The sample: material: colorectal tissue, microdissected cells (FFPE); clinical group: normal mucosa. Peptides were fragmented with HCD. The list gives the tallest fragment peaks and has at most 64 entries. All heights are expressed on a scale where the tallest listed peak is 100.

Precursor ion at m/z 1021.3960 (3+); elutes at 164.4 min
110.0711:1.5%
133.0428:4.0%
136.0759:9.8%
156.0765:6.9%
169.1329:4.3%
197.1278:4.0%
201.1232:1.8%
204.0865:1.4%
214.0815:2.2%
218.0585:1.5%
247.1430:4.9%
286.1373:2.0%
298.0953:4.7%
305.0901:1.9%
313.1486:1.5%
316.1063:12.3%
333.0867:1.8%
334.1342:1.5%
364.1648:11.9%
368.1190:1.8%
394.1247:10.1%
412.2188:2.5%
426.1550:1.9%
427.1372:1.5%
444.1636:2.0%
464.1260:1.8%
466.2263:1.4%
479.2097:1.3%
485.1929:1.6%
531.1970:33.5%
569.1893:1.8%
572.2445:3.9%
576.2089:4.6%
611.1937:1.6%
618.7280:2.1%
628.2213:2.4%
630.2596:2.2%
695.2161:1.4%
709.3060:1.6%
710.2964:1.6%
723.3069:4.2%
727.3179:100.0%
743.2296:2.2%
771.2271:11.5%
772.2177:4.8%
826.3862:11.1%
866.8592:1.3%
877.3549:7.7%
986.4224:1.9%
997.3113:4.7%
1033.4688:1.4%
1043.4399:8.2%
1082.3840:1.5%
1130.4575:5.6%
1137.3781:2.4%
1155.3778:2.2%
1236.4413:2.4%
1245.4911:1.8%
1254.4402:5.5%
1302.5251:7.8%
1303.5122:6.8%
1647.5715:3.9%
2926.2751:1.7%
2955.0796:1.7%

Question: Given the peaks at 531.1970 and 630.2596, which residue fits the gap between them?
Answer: The gap amounts to 99.0626; the matching residue is valine (V) at residue mass 99.0684.

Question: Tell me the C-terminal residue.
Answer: H, histidine.

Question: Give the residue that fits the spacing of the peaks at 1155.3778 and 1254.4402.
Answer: A gap of 99.0624 fits valine (V), residue mass 99.0684.

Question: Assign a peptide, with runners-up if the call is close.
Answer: MDGC[+57.0215]FC[+57.0215]PEGTVYDDIGDSGC[+57.0215]VPVSQC[+57.0215]H 99%

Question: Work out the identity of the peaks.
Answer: {"y1": 156.08, "y2": 316.11, "y3": 444.16, "y4": 531.20, "y5": 630.26, "y6": 727.32, "y6²⁺": 364.16, "y7": 826.39, "y8": 986.42, "y9": 1043.44, "y10": 1130.46, "y11": 1245.49, "y12": 1302.53, "b4": 464.13, "b5": 611.19, "b6": 771.23, "b8": 997.31, "b10": 1155.38, "b11": 1254.44, "b14": 1647.57, "y2-H2O": 298.10, "y3-H2O": 426.16, "y3-NH3": 427.14, "y6-H2O": 709.31, "y6-NH3": 710.30, "y8-NH3²⁺": 485.19, "b10-H2O": 1137.38, "b11-H2O": 1236.44, "a6": 743.23, "internal-VP-CO": 169.13, "internal-VP": 197.13, "internal-TV": 201.12, "internal-GC[+57.0215]": 218.06, "internal-DIG": 286.14, "internal-SGC[+57.0215]": 305.09, "internal-DGC[+57.0215]": 333.09, "internal-YDD": 394.12, "internal-PVSQ": 412.22, "internal-TVYD": 479.21, "internal-PVSQC[+57.0215]": 572.24, "H immonium": 110.07, "C(cam) immonium": 133.04, "Y immonium": 136.08}

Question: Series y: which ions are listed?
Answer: y1, y2, y3, y4, y5, y6, y7, y8, y9, y10, y11 and y12.